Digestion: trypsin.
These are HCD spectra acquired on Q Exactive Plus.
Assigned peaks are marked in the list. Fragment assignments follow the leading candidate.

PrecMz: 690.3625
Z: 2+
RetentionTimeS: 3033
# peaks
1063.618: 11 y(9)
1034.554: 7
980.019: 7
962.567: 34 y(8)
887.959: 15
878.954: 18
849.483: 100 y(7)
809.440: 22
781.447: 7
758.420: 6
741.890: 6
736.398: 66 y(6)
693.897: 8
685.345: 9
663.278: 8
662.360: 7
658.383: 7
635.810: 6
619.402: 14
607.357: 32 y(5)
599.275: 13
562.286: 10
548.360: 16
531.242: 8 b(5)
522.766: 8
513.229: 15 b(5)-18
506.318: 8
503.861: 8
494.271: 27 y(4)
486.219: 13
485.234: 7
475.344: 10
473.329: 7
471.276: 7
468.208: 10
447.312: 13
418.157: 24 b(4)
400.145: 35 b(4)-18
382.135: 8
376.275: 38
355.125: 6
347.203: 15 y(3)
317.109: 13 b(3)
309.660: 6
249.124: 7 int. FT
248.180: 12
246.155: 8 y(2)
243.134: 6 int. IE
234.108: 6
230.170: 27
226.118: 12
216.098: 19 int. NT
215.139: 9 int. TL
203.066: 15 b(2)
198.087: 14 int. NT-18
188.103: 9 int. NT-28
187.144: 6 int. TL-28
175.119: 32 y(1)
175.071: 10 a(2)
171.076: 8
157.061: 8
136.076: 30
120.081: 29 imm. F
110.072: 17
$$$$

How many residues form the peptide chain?
A total of 12 residues.

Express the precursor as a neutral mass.
By the relation M = (m/z − 1.00728) × 2, M is 1378.710 Da.

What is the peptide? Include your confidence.
SDNTLIELFTAR
Chance of being right: 0.99

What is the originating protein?
Lactate utilization protein (DQK91_10510, A0A6P1ZIQ6), residues 2 to 13.

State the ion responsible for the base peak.
At m/z 849.483 the ion is y(7), which denotes the last 7 residues (IELFTAR), charge 1+.

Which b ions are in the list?
b2, b3, b4 and b5.